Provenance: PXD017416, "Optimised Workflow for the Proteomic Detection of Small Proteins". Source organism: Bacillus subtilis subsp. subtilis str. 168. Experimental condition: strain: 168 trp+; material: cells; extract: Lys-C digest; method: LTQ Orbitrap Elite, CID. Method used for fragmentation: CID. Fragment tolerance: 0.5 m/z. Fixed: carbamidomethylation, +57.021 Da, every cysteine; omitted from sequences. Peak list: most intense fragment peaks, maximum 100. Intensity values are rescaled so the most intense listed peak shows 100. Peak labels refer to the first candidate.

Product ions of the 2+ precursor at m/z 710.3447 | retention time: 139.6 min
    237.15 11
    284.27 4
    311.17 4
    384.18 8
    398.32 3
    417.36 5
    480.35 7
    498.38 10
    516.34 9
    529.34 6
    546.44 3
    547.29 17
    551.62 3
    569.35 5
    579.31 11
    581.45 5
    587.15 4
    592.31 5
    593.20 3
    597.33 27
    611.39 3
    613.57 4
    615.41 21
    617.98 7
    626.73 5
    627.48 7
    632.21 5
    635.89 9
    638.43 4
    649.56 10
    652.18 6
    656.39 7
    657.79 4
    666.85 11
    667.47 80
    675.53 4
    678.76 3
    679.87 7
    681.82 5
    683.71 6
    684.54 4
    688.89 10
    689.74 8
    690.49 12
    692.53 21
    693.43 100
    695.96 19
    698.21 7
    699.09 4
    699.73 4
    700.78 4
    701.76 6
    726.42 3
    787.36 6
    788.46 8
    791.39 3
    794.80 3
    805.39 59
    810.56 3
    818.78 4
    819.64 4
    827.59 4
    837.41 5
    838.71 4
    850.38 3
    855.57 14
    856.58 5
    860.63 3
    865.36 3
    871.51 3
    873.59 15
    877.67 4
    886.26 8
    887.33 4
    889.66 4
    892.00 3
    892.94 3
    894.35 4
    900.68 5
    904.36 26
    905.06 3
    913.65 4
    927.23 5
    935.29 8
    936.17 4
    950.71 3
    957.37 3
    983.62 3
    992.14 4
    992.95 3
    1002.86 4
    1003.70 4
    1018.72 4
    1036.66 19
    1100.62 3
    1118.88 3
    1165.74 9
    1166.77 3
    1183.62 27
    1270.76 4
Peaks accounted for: y(2) +SM at 237.15 | y(3) +F at 384.18 | y(4) +Y at 547.29 | y(6) +SK[Carbamyl] at 805.39 | y(7) +V at 904.36 | b(4) at 417.36 | b(5) +V at 516.34 | b(6) +V at 615.41 | b(8) +SK[Carbamyl] at 873.59 | b(9) +Y at 1036.66 | b(10) +F at 1183.62 | b(11) +S at 1270.76 | b(11)++ at 635.89 | y(4)-H2O at 529.34 | y(6)-H2O at 787.36 | y(6)-NH3 at 788.46 | y(9)-H2O at 1100.62 | b(3)-H2O at 284.27 | b(5)-H2O at 498.38 | b(6)-H2O at 597.33 | b(8)-H2O at 855.57 | b(10)-H2O at 1165.74 | b(10)-H2O isotope at 1166.77
Peptide matches:
1) TTVDVVSK[Carbamyl]YFSM 0.90
Mods: carbamylation on K8; Elemental formula: C63H98N14O21S; Monoisotopic mass: 1418.6752 Da; Cleavages seen: 7 of 11; Precursor neutral mass: 1418.675 Da